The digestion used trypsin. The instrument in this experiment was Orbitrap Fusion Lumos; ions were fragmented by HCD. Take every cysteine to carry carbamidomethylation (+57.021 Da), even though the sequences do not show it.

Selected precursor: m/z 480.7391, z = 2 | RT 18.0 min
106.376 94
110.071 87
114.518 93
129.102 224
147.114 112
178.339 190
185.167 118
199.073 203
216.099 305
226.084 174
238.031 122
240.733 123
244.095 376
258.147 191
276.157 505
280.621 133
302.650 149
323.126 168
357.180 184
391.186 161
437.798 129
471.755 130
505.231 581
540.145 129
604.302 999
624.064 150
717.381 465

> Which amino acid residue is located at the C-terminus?
The residue is lysine (K).

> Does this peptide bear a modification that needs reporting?
None.

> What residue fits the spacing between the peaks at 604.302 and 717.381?
Gap 113.079: leucine or isoleucine (L/I), residue mass 113.084.

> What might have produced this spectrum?
NEIVNDEK (0.99)

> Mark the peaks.
147.114 (y1 +K) | 276.157 (y2 +E) | 391.186 (y3 +D) | 505.231 (y4 +N) | 604.302 (y5 +V) | 302.650 (y5²⁺) | 717.381 (y6 +I) | 244.095 (b2 +NE) | 357.180 (b3 +I) | 129.102 (y1-H2O) | 258.147 (y2-H2O) | 226.084 (b2-H2O) | 216.099 (a2)